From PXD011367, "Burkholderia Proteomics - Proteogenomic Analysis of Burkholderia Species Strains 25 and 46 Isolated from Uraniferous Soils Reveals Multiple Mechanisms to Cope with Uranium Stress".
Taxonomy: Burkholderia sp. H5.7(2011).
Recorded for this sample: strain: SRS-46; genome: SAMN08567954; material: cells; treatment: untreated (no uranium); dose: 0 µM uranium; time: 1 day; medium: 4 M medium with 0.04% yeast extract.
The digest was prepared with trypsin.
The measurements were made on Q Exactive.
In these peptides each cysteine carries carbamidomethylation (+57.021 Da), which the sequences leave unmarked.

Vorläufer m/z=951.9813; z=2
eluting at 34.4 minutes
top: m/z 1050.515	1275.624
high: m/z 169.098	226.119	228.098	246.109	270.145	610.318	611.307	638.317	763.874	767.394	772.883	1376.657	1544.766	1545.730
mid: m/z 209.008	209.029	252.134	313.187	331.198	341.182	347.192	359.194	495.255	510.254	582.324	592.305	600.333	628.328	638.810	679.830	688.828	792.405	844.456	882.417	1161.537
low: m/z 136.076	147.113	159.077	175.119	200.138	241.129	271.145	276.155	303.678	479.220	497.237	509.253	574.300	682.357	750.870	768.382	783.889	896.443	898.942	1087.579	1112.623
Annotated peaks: imm Y (136.076), y1 (147.113), b2 (159.077), internal-PA (169.098), internal-PQ (226.119), b3-H2O (228.098), b3 (246.109), internal-PAT-H2O (252.134), internal-PAT (270.145), y2 (276.155), a4 (331.198), b4-H2O (341.182), y3 (347.192), b4 (359.194), internal-PATPQ (495.255), y4 (510.254), internal-PATPQP (592.305), a7 (600.333), b7-H2O (610.318), y5 (611.307), b7 (628.328), y12++ (638.317), y13-H2O++ (679.830), y13++ (688.828), y15-H2O++ (763.874), y7 (767.394), y15++ (772.883), y8 (882.417), y10 (1050.515), y11-NH3 (1161.537), y12 (1275.624), y13 (1376.657), y15 (1544.766)
Sequences that fit:
1. TGSLPATPQPADGVTYAEK (0.99)
Mods: none
Monoisotopic mass: 1901.9371 Da
Explained intensity: 83%
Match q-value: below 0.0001